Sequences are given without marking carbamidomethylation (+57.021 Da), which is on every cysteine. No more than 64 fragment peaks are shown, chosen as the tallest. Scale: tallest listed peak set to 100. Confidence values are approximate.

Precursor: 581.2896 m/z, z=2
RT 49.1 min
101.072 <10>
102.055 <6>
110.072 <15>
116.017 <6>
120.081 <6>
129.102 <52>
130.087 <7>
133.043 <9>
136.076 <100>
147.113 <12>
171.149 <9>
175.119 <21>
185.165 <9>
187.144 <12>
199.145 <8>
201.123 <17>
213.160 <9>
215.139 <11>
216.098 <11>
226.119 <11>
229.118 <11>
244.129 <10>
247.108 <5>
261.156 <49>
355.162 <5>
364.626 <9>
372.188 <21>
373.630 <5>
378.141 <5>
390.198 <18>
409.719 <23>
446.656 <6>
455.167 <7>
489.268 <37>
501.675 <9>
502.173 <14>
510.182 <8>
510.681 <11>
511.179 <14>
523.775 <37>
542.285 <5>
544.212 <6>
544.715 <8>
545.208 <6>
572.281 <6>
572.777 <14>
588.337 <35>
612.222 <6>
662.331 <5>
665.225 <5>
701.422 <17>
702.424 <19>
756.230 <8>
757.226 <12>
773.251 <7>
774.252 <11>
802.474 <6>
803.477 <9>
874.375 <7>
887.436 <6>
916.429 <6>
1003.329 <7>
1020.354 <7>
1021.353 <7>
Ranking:
#1 DLDRMENIR	confident
Mods: none
Molecular formula: C46H80N16O17S
Monoisotopic mass: 1160.5608 Da
Precursor error: +3.3 ppm
Cleavages seen: 6 of 8
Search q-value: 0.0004
Protein match: Acylamino-acid-releasing enzyme (Apeh, Q8R146)
Protein positions: 54-62
Organism: Mus musculus
Order not fixed by the main ion series: M5-N7
Marked peaks: imm(E) (102.055), y(1) (175.119), a(2) (201.123), b(2) (229.118), y(6)²⁺ (409.719), y(8)²⁺ (523.775), p-H2O²⁺ (572.281), p-NH3²⁺ (572.777), y(5) (662.331), b(7) (874.375), y(7)-NH3 (916.429)

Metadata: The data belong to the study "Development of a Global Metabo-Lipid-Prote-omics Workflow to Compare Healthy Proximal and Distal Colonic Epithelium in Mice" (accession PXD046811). Taxon: Mus musculus. Sample conditions: genotype: wild type; health: healthy. The protein sample was treated with trypsin for digestion. Recorded with HCD fragmentation (instrument: Q Exactive HF-X).